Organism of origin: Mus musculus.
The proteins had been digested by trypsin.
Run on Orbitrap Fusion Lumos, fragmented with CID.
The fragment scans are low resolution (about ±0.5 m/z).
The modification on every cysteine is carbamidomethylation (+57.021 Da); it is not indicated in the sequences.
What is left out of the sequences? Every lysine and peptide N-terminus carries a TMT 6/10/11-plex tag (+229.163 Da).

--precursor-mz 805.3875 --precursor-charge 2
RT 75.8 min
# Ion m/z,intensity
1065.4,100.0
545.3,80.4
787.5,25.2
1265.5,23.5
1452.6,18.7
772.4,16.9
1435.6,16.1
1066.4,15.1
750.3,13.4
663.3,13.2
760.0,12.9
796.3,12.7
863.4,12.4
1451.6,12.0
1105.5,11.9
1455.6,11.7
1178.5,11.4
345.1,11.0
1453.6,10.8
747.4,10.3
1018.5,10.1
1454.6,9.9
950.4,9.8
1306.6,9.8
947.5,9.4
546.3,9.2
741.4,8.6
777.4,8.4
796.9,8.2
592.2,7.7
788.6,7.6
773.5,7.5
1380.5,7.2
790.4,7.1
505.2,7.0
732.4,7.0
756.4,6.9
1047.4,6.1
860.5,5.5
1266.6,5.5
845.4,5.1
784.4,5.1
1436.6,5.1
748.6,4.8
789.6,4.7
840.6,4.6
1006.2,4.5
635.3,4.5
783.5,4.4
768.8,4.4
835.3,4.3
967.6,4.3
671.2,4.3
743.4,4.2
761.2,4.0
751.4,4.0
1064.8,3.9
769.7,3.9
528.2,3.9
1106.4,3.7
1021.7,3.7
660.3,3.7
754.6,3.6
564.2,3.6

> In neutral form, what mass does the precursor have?
Subtract 1.00728 from the m/z and multiply the result by 2: 1608.760 Da.

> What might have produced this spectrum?
DCSASLSDLQER, 99%

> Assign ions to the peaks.
- b8, 1065.4
- y4, 545.3
- y11, 1265.5
- b11, 1435.6
- b8 13C, 1066.4
- b5, 750.3
- b4, 663.3
- prec-H2O^2, 796.3
- b6, 863.4
- y10, 1105.5
- b9, 1178.5
- b1, 345.1
- y6, 747.4
- y9, 1018.5
- b7, 950.4
- b10, 1306.6
- y8, 947.5
- y4 13C, 546.3
- b3, 592.2
- b2, 505.2
- b5-H2O, 732.4
- b8-H2O, 1047.4
- y7, 860.5
- y11 13C, 1266.6
- b6-H2O, 845.4
- b11 13C, 1436.6
- y6 13C, 748.6
- a4, 635.3
- a6, 835.3
- b5 13C, 751.4
- y4-NH3, 528.2
- y10 13C, 1106.4
- y5, 660.3
- a3, 564.2

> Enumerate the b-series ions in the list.
b1, b2, b3, b4, b5, b6, b7, b8, b9, b10 and b11.